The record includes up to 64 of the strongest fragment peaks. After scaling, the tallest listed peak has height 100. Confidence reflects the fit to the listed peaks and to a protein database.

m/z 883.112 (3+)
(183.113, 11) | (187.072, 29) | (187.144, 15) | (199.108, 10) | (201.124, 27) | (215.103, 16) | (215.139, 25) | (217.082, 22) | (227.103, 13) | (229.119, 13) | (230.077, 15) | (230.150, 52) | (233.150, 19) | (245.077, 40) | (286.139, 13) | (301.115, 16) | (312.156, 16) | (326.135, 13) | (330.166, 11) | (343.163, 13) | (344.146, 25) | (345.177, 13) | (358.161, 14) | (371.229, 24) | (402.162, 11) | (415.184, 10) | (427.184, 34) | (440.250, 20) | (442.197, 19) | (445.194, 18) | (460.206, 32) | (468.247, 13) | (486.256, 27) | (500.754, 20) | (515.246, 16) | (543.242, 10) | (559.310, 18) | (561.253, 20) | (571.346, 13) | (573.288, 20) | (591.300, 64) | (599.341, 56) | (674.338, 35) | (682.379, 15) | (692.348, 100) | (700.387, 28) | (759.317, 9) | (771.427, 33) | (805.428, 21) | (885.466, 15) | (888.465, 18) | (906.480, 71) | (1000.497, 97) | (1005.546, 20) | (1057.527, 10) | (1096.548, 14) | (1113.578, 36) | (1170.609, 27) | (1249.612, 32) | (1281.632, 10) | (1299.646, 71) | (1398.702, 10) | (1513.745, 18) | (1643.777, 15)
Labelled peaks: 233.150 -> y2 | 591.300 -> y5 | 692.348 -> y6 | 805.428 -> y7 | 906.480 -> y8 | 1005.546 -> y9 | 1249.612 -> y11 | 371.229 -> b3 | 486.256 -> b4 | 599.341 -> b5 | 700.387 -> b6 | 771.427 -> b7 | 885.466 -> b8 | 1000.497 -> b9 | 500.754 -> b9^2 | 1113.578 -> b10 | 1170.609 -> b11 | 1299.646 -> b12 | 1398.702 -> b13 | 1513.745 -> b14 | 215.139 -> y2-H2O | 330.166 -> y3-H2O | 445.194 -> y4-H2O | 573.288 -> y5-H2O | 674.338 -> y6-H2O | 888.465 -> y8-H2O | 468.247 -> b4-H2O | 682.379 -> b6-H2O | 1096.548 -> b10-NH3 | 1281.632 -> b12-H2O | 571.346 -> a5 | 183.113 -> internal VT-H2O | 187.072 -> internal GE | 201.124 -> internal VT | 215.103 -> internal VD | 217.082 -> internal DT | 229.119 -> internal DI | 230.077 -> internal ND | 230.150 -> internal TK | 245.077 -> internal ED | 286.139 -> internal DLG | 301.115 -> internal AND | 326.135 -> internal EVD-H2O | 343.163 -> internal NDL | 344.146 -> internal EVD | 345.177 -> internal TKD | 358.161 -> internal IED | 402.162 -> internal TAND | 415.184 -> internal DLGE | 460.206 -> internal TKDD
Ranking:
1. KIEDITANDLGEVDEVTITKDDTL	confident
Modifications: none; Elemental formula: C112H187N27O46; Calculated mass: 2646.3124 Da; Cleavages seen: 18 of 23; Observed mass: 2646.314 Da; Peptide ends: one end was not made by the enzyme

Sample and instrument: Organism: Caenorhabditis elegans. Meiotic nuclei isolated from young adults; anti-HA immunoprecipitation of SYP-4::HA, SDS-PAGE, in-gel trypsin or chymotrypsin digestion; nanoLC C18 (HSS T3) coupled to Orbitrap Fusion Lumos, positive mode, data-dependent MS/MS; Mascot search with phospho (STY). Sample conditions: strain: syp-4::ha(ie29); gfp::cosa-1(meIs8); genotype: HA-tagged SYP-4, GFP-tagged COSA-1; material: meiotic nuclei from germline; time: young adult (48 hours after L1); medium: peptone-enriched nematode growth medium with E. coli OP50; treatment: bait: anti-HA antibody (SYP-4::HA); extract: anti-HA immunoprecipitation, in-gel digestion. The proteins were cleaved with chymotrypsin.